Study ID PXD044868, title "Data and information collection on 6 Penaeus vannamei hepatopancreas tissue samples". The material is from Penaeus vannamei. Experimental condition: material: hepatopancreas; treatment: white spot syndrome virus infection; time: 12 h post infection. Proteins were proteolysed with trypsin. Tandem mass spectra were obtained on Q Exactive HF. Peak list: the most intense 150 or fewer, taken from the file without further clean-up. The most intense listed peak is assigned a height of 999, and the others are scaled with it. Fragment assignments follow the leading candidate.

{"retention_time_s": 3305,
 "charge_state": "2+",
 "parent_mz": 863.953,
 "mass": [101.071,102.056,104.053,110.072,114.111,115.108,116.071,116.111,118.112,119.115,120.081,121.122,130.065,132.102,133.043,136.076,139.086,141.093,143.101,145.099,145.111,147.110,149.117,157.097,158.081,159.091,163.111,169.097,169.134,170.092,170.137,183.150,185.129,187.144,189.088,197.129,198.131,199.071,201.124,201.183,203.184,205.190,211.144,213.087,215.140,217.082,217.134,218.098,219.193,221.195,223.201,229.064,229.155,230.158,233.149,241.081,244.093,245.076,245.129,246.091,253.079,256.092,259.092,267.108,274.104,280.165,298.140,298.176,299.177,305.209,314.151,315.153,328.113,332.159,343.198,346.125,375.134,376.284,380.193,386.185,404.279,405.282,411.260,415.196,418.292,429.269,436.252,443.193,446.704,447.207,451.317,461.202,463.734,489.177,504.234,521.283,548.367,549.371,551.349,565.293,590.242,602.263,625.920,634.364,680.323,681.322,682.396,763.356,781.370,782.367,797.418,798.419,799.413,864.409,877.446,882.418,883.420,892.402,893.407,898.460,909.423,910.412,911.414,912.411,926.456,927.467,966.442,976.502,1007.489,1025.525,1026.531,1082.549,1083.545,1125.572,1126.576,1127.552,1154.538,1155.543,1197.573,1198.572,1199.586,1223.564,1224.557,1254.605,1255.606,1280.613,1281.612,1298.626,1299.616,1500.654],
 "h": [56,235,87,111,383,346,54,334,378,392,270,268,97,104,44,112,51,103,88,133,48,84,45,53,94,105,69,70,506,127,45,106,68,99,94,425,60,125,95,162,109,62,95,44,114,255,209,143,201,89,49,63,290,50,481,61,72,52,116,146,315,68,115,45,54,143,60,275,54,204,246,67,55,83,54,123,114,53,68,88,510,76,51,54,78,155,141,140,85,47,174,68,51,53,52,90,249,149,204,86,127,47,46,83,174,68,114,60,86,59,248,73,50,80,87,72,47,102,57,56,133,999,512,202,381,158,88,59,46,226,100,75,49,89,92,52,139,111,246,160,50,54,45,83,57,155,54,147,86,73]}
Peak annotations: 132.10 = y1 | 233.15 = y2 | 429.27 = y4 | 404.28 = b1 | 551.35 = b2 | 682.40 = b3 | 797.42 = b4 | 926.46 = b5 | 1025.53 = b6 | 1082.55 = b7 | 1197.57 = b8 | 1298.63 = b9 | 215.14 = y2-H2O | 411.26 = y4-H2O | 1280.61 = b9-H2O | 376.28 = a1 | 898.46 = a5 | 256.09 = GDT-H2O internal | 274.10 = GDT internal | 280.17 = TPV-H2O internal | 298.18 = TPV internal | 102.06 = immonium E | 104.05 = immonium M | 114.11 = reporter | 115.11 = reporter | 116.11 = reporter | 118.11 = reporter | 119.12 = reporter | 121.12 = reporter | 299.18 = TPV internal isotope | 405.28 = b1 isotope | 798.42 = b4 isotope | 927.47 = b5 isotope | 1026.53 = b6 isotope | 1083.55 = b7 isotope | 1198.57 = b8 isotope | 1281.61 = b9-H2O isotope
Match: (itraq8)-VFMDEVGDTPVTI (confidence 99%)
Modified residues: an iTRAQ 8-plex tag on the N-terminus
Theoretical neutral mass: 1725.8802 Da
Cleavages seen: 11 of 12
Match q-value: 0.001
Protein: T-complex protein 1 subunit theta (C7M84_009137, A0A3R7QPD2)
Position in protein: 350-362
Observed mass: 1725.891 Da
Peptide ends: one end was not made by the enzyme
Residues the ladder does not order: P10-V11